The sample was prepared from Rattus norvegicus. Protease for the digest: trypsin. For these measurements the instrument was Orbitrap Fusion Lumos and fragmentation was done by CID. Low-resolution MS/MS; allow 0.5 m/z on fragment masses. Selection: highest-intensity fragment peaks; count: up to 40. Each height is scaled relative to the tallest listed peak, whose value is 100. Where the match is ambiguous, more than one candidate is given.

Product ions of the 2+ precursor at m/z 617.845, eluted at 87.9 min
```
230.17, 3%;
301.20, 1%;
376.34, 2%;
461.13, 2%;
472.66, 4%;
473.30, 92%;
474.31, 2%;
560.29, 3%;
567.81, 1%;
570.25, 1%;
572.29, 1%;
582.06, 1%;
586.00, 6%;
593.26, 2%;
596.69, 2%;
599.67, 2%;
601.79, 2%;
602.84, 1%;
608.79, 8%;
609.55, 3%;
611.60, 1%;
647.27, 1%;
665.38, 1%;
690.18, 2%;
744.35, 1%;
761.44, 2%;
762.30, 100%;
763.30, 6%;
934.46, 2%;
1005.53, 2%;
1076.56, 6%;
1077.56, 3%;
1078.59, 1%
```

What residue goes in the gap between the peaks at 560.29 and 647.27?
Observed difference: 86.98. Matching residue: serine (S). Residue mass: 87.03.

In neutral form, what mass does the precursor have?
The m/z less the proton mass (1.00728), all multiplied by 2, is 1233.675 Da.

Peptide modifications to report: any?
Yes, it bears a TMT 6/10/11-plex tag on the N-terminus, carbamidomethylation on C2 and a TMT 6/10/11-plex tag on K7.

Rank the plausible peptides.
(tmt)-AC(cam)VSDPK(tmt)
ID confidence: almost certain, 99%

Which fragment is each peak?
473.30 [y2]; 301.20 [b1]; 560.29 [b3]; 647.27 [b4]; 762.30 [b5]; 744.35 [b5-H2O]; 608.79 [p-H2O^2]; 474.31 [y2 M+1]; 763.30 [b5 M+1]

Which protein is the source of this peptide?
Cytokine-like nuclear factor N-PAC (Glyr1, Q5RKH0), residues 328 to 334.

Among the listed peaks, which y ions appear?
y2.

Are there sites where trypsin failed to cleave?
No.

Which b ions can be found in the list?
b1, b3, b4 and b5.